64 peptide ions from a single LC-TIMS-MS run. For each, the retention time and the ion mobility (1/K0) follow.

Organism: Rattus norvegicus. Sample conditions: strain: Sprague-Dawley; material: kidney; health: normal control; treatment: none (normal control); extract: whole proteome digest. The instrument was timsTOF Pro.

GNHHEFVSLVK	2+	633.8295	20.3	0.984
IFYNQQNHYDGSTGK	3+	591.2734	17.1	0.900
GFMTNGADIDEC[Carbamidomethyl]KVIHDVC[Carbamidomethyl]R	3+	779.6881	47.7	1.021
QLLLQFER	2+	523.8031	56.1	0.900
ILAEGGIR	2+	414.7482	23.1	0.809
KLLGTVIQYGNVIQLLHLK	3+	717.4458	79.2	1.038
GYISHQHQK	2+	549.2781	6.1	0.895
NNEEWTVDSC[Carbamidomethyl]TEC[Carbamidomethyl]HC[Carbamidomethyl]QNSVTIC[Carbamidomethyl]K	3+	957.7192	34.0	1.019
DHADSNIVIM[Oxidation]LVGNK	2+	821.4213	56.8	1.076
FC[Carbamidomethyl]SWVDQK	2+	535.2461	29.6	0.899
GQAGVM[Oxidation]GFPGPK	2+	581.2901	33.7	0.920
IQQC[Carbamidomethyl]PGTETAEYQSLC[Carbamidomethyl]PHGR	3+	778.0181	28.6	0.998
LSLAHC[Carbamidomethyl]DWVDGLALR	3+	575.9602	68.3	0.845
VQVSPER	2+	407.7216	8.9	0.758
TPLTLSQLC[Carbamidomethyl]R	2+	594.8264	45.5	0.936
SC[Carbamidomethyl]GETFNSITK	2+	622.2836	21.9	0.943
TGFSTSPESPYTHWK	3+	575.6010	37.4	0.838
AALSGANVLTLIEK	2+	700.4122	75.9	1.021
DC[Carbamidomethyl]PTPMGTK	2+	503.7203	11.3	0.849
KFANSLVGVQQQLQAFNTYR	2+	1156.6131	67.8	1.285
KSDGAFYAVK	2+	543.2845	17.0	0.920
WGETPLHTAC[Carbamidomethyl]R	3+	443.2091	21.9	0.807
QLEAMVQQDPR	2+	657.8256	25.4	0.990
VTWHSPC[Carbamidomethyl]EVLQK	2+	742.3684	35.4	1.043
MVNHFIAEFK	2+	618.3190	41.7	0.974
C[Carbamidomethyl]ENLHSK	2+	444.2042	5.2	0.786
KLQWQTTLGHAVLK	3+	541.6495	42.8	0.856
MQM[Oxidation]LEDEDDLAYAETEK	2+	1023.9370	45.7	1.205
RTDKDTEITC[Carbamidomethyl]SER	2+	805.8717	7.6	1.050
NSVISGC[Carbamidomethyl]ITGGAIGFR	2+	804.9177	58.8	1.070
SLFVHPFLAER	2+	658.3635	56.3	1.004
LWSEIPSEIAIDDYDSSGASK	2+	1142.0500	74.2	1.269
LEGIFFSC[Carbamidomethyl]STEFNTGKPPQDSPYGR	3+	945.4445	66.1	1.045
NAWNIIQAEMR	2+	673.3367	67.4	0.968
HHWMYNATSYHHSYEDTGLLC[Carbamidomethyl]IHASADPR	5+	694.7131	41.4	0.986
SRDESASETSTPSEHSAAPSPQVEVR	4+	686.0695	17.4	0.952
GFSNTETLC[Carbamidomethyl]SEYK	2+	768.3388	30.9	1.045
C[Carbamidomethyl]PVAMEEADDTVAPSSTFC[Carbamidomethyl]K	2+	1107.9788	45.8	1.240
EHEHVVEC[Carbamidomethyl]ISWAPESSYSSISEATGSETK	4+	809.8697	52.7	0.961
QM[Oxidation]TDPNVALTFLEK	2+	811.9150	67.7	1.092
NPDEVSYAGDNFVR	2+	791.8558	38.6	1.032
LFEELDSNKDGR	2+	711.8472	28.0	1.015
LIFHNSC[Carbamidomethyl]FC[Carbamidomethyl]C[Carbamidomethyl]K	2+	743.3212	31.7	1.030
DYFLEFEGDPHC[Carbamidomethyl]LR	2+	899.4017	63.0	1.167
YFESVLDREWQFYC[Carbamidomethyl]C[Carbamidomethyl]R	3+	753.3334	72.8	0.900
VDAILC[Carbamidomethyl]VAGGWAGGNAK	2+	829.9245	65.4	1.087
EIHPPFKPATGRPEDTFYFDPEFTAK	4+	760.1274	62.2	1.054
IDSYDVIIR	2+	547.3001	46.5	0.902
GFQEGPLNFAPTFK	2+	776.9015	71.9	1.050
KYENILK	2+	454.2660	15.2	0.845
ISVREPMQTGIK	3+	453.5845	26.4	0.768
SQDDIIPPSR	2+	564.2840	22.9	0.891
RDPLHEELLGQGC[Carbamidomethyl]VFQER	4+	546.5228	49.7	0.892
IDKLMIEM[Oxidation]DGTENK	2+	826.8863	47.3	1.075
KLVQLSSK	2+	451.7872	11.2	0.839
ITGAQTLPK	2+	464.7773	16.0	0.835
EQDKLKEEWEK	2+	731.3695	13.4	1.037
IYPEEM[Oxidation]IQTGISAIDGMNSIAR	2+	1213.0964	77.2	1.348
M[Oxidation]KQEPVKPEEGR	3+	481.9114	7.4	0.850
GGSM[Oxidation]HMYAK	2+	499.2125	7.4	0.863
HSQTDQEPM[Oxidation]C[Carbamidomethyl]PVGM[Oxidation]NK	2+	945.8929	8.4	1.121
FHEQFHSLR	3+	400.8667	14.5	0.767
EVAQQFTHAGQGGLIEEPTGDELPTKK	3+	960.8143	43.3	1.179
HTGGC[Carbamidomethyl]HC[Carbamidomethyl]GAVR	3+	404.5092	4.6	0.767